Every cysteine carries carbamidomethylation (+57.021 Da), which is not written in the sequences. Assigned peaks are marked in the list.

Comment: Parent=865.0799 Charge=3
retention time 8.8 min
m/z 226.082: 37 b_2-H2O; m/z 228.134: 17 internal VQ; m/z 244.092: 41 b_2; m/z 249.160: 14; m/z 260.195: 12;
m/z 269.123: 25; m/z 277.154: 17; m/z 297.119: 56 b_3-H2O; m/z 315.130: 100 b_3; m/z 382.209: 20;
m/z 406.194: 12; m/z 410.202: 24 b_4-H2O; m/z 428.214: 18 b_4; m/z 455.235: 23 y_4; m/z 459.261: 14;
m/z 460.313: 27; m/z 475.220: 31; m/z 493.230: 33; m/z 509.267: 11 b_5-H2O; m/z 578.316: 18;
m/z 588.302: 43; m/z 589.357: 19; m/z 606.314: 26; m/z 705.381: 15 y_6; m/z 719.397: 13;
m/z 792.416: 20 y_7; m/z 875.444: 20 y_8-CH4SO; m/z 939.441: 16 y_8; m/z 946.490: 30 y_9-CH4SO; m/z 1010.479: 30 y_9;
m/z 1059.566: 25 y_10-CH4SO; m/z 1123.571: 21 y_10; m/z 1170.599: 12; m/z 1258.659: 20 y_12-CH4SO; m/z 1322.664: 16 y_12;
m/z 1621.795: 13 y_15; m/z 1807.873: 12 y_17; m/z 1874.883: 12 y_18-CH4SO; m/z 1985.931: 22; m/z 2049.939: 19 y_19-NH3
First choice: ENALVQMADGNQAQLAM[+15.9949]SHLNGHK
ID confidence: secure
Theoretical neutral mass: 2592.2173 Da | Mass error: +0.2 ppm | Share of listed intensity explained: 63% | Bonds covered: 12 of 23 | Residues whose order the peaks leave open: E1-N2, V5-M7, A8-D9, G10-Q12, A13-Q14, H19-L20, N21-K24

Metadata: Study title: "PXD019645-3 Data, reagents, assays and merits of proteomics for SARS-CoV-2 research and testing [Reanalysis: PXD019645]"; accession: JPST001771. Conditions of this sample: material: cells. The peptides come from proteins digested with trypsin. Spectrometer: Orbitrap Fusion Lumos.